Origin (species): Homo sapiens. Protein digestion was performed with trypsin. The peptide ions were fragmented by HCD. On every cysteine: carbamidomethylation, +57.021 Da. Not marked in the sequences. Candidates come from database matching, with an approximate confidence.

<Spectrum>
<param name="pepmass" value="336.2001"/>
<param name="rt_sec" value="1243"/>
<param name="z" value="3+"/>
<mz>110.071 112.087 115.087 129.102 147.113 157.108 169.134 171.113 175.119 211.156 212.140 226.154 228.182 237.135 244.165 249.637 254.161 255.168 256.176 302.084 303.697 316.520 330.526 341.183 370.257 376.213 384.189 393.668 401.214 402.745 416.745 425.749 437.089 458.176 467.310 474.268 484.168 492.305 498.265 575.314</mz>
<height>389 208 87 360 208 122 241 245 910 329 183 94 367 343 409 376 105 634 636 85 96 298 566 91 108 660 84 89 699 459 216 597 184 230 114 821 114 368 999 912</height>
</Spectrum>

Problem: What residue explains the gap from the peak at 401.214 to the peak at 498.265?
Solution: The gap equals 97.051 and corresponds to proline (P), which has a residue mass of 97.053.

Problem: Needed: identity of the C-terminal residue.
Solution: It is arginine (R).

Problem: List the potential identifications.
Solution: RVPRPPER
ID confidence: fairly confident, 95%

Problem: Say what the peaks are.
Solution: 498.265: y4, 175.119: y1, 401.214: y3, 376.213: y6++, 256.176: b2, 255.168: b4++, 425.749: y7++, 330.526: p-NH3+++, 249.637: y4++, 492.305: b4-NH3, 228.182: a2, 416.745: b7++, 112.087: imm(R-NH3), 157.108: y1-H2O, 254.161: int PR, 303.697: b5++, 384.189: y3-NH3

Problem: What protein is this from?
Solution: Insulin receptor substrate 4 (IRS4, O14654), residues 1221 to 1228.